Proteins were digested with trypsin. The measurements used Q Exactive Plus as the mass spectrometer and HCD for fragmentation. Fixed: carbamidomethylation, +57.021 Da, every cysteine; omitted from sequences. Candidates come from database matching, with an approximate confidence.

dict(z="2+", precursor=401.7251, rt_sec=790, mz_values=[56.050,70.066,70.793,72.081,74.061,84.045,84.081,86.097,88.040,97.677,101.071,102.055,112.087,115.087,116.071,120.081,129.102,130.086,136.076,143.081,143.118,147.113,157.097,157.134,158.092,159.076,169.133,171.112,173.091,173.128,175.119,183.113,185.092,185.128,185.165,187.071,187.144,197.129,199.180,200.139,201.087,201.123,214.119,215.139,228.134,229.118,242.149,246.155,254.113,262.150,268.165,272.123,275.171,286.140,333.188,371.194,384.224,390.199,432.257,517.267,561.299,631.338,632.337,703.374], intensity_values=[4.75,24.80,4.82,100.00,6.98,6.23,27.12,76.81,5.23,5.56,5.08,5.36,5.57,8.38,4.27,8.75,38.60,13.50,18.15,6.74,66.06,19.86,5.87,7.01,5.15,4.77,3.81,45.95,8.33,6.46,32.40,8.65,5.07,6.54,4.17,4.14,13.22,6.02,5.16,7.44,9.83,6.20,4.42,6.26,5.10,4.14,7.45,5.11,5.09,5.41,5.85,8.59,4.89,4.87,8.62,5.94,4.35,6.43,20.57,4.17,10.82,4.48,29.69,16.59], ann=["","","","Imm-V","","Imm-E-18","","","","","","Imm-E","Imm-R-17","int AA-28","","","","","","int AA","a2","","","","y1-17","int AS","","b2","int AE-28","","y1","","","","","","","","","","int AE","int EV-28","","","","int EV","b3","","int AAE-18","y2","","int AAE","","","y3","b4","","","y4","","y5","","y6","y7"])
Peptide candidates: {"VAAEVASR": "secure, 99%"}
Formula: C33H59N11O12
Calculated mass: 801.4345 Da
Share of listed intensity explained: 52%
Cleavages seen: 7 of 7
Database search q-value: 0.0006
Measured neutral mass: 801.436 Da